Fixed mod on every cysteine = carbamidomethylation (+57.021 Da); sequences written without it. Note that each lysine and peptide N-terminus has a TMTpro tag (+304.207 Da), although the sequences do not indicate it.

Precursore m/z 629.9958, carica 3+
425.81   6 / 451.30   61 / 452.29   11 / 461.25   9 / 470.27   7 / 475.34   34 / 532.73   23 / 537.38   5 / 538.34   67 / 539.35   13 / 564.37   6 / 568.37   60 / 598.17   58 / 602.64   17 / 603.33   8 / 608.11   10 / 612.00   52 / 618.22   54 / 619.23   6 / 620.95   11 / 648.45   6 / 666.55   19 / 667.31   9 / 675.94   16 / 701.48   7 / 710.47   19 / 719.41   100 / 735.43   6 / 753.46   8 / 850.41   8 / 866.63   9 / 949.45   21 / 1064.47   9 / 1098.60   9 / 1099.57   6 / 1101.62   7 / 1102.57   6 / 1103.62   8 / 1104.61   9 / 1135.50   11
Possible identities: {"MQDGNVDASQSK": "99%"}
Modified residues: only the fixed ones
Molecular formula: C65[13C]14H132N18[15N]4O28S
Calculated mass: 1886.9653 Da
Error: +0.1 ppm
Matched intensity: 68%
Backbone bonds with an ion: 8 of 11
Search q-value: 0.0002
Organism: Homo sapiens
Residues the ladder does not order: M1-Q2, D3-N5
What each peak is: b5²⁺ = 425.81; y1 = 451.30; y1 13C = 452.29; y6-H2O²⁺ = 461.25; y6²⁺ = 470.27; b6²⁺ = 475.34; b7²⁺ = 532.73; y2 = 538.34; y2 13C = 539.35; b2 = 564.37; b8²⁺ = 568.37; b9²⁺ = 612.00; y3-H2O = 648.45; b10²⁺ = 675.94; b11-H2O²⁺ = 710.47; b11²⁺ = 719.41; y4-H2O = 735.43; y4 = 753.46; b5 = 850.41; b6 = 949.45; b7 = 1064.47; b8 = 1135.50

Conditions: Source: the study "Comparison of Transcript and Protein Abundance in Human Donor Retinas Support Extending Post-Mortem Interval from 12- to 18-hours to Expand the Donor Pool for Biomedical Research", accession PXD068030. The origin of the sample is Homo sapiens. Recorded for this sample: material: retina (macular punch inferior to fovea); mixed in multiplex: post-mortem interval 12 h and 18 h, 7 donors; fraction: high pH fraction 21% acetonitrile. The digestion used trypsin. Acquisition details: instrument Orbitrap Eclipse, fragmentation CID. Low-resolution MS/MS; allow 0.5 m/z on fragment masses.